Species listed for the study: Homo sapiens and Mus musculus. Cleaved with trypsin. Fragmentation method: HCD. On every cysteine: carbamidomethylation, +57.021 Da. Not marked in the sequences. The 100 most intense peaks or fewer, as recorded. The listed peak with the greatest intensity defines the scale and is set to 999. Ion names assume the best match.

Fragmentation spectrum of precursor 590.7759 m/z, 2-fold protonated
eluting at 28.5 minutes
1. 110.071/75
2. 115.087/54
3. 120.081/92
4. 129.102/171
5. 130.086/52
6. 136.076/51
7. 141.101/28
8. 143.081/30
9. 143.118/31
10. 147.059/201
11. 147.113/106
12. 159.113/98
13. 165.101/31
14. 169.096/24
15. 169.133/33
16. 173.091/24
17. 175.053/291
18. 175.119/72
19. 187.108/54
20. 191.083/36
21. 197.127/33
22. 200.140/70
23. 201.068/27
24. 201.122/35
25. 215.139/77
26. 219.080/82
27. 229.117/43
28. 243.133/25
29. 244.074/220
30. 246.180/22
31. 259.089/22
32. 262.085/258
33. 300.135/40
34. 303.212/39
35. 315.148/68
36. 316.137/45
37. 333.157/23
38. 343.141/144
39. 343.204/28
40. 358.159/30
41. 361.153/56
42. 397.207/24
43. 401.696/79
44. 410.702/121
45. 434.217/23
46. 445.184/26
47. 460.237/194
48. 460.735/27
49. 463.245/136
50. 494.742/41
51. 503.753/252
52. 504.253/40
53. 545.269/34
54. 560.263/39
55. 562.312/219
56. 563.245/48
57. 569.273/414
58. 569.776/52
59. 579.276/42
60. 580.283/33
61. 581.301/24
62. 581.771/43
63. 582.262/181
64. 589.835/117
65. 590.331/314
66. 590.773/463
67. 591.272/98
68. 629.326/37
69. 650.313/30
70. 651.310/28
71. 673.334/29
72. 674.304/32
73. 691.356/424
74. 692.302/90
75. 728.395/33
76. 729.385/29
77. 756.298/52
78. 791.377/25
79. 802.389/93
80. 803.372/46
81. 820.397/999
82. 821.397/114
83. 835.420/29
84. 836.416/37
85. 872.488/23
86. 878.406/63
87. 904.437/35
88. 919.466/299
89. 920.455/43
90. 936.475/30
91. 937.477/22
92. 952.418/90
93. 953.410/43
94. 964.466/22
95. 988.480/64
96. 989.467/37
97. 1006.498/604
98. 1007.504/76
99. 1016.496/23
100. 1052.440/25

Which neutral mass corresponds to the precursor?
First m/z − 1.00728, then × 2: 1179.537 Da.

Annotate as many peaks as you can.
y6: 820.397
y8: 1006.498
prec(2+): 590.773
y5: 691.356
y7: 919.466
b1: 175.053
b2: 262.085
y8(2+): 503.753
b2-H2O: 244.074
y4: 562.312
a1: 147.059
y7(2+): 460.237
prec-NH3(2+): 582.262
y1-H2O: 129.102
b3-H2O: 343.141
y3: 463.245
y6(2+): 410.702
y6+i: 821.397
y1: 147.113
SV-CO internal: 159.113
prec(2+)+i: 591.272
y6-H2O: 802.389
y6-H2O(2+): 401.696
y8+i: 1007.504
y8-H2O: 988.480
b3: 361.153
SV internal: 187.108
y1-NH3: 130.086
y6-NH3: 803.372
VE internal: 229.117
prec-H2O(2+): 581.771
y8-H2O(2+): 494.742
y8(2+)+i: 504.253
y2: 303.212
y8-NH3: 989.467
VE-CO internal: 201.122
VEE internal: 358.159
y7(2+)+i: 460.735
SV-H2O internal: 169.096
a3: 333.157

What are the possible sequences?
(carb)-MSVEEVCRK (prob. 90%)